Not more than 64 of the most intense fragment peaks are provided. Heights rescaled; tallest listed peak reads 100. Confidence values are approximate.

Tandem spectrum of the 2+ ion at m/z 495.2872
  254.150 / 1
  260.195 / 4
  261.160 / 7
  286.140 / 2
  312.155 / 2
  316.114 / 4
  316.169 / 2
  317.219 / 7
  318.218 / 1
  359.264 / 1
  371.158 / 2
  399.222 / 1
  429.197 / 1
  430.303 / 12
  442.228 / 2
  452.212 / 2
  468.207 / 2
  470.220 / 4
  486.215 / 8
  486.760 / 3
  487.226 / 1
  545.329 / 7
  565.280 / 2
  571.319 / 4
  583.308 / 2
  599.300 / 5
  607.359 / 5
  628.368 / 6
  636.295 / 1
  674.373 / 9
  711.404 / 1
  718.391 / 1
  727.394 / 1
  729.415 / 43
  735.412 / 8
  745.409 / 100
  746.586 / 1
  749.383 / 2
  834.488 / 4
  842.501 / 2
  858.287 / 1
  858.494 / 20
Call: FITGPDVIK, 99%
Chemical formula: C47H76N10O13 | Mass error: +0.5 ppm | Backbone bonds with an ion: 5 of 8 | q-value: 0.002 | Source protein: Propionyl-CoA carboxylase beta chain (pccB, Q1DDA0) | Observed mass: 988.560 Da | Peptide ends: one end was not made by the enzyme | Residues whose order the peaks leave open: G4-D6, I8-K9
Fragment matches: {"729.415": "y7+", "261.160": "b2+", "628.368": "y6+", "260.195": "y2+", "312.155": "int. PDV", "842.501": "y8+", "371.158": "int. TGPD", "359.264": "y3+", "711.404": "y7-H2O+"}

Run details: Sample: Myxococcus xanthus DK 1622. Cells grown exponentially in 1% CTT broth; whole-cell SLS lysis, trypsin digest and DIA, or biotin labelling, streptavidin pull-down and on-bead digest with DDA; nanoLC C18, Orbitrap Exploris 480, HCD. The sample: strain: DK1622 background; material: cells. Digested with trypsin. The instrument was Orbitrap Exploris 480, and the fragmentation method was HCD.